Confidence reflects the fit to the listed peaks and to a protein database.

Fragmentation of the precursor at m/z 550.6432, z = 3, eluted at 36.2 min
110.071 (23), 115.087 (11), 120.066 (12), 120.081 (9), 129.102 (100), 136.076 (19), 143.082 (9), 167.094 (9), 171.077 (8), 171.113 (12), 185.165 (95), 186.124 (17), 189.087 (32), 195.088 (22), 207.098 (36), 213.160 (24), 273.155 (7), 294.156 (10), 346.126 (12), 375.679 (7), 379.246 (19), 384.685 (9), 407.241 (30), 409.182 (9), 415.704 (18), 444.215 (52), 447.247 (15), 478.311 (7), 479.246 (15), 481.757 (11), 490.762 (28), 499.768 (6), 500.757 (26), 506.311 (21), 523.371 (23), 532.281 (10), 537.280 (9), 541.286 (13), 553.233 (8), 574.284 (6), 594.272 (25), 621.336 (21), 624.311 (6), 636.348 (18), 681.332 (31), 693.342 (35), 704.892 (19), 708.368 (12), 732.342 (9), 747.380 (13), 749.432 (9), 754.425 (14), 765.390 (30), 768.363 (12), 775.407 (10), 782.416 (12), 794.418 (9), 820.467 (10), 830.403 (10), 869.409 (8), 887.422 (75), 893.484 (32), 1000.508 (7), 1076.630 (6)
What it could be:
* AAVCTKAGKAIVSRQF (prob. 0.90)
PTMs: none
Molecular formula: C72H124N22O20S
Calculated monoisotopic mass: 1648.9083 Da
Mass error: -0.3 ppm
Bonds covered: 7 of 15
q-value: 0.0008
Protein: Coatomer subunit delta (ARCN1, P48444)
Organism: Homo sapiens
Identified fragments:
110.071 23 ?
115.087 11 a2
120.066 12 ?
120.081 9 imm. F
129.102 100 ?
136.076 19 ?
143.082 9 b2
167.094 9 ?
171.077 8 ?
171.113 12 ?
185.165 95 ?
186.124 17 ?
189.087 32 ?
195.088 22 ?
207.098 36 ?
213.160 24 ?
273.155 7 ?
294.156 10 ?
346.126 12 ?
375.679 7 ?
379.246 19 ?
384.685 9 ?
407.241 30 ?
409.182 9 ?
415.704 18 ?
444.215 52 ?
447.247 15 ?
478.311 7 ?
479.246 15 ?
481.757 11 ?
490.762 28 ?
499.768 6 ?
500.757 26 ?
506.311 21 ?
523.371 23 ?
532.281 10 ?
537.280 9 y4
541.286 13 ?
553.233 8 ?
574.284 6 ?
594.272 25 ?
621.336 21 ?
624.311 6 ?
636.348 18 y5
681.332 31 ?
693.342 35 ?
704.892 19 y13^2+
708.368 12 ?
732.342 9 ?
747.380 13 ?
749.432 9 y6
754.425 14 y14^2+
765.390 30 ?
768.363 12 ?
775.407 10 ?
782.416 12 ?
794.418 9 ?
820.467 10 y7
830.403 10 ?
869.409 8 ?
887.422 75 ?
893.484 32 ?
1000.508 7 ?
1076.630 6 y10
Probably mixed in: VIGHVDSGKST (2+, m/z 550.29): y1 120.066, y2 207.098, b2 213.160, b4 407.241, y5 479.246, b5 506.311, y6 594.272, b6 621.336, y7 693.342, b7 708.368, b8 765.390, y8 830.403, y9 887.422, b9 893.484, y10 1000.508

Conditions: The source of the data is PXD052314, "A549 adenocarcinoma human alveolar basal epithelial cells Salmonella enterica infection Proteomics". The study covers Escherichia coli and Homo sapiens. Conditions of this sample: strain: A549; material: cells. The samples were not digested with a protease. Fragmentation by HCD; spectra measured on Orbitrap Exploris 480.